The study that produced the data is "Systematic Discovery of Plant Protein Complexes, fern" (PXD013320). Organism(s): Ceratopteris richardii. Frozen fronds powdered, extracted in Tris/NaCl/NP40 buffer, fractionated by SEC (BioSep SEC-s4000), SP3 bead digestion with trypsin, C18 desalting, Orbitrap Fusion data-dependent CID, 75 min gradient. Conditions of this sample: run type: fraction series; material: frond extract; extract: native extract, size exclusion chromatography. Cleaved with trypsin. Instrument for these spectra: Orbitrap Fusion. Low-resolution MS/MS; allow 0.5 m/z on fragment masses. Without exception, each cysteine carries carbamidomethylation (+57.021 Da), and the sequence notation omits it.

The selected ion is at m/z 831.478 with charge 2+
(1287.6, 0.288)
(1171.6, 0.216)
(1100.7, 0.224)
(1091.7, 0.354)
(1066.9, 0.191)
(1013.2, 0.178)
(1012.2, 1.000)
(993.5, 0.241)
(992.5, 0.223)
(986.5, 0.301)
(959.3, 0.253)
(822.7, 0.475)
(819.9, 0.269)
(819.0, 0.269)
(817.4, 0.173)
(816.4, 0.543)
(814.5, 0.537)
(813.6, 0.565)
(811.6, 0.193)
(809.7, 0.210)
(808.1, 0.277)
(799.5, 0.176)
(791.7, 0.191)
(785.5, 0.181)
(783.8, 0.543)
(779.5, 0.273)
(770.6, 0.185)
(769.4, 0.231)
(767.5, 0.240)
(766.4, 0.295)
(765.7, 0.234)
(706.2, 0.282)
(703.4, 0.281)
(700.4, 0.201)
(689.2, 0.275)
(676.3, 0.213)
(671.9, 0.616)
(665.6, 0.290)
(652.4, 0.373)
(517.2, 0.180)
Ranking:
1) DLQTLVILNGTAIYK (fairly confident, 90%)
PTMs: none
Theoretical neutral mass: 1660.9400 Da
Intensity explained: 16%
Bonds covered: 3 of 14
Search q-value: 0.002
Order taken from the database: D1-L5, V6-L8, G10-K15
What each peak is:
822.7 p-H2O^2
652.4 y6
1091.7 y10
766.4 y7
993.5 b9-NH3
992.5 y9 or b9-H2O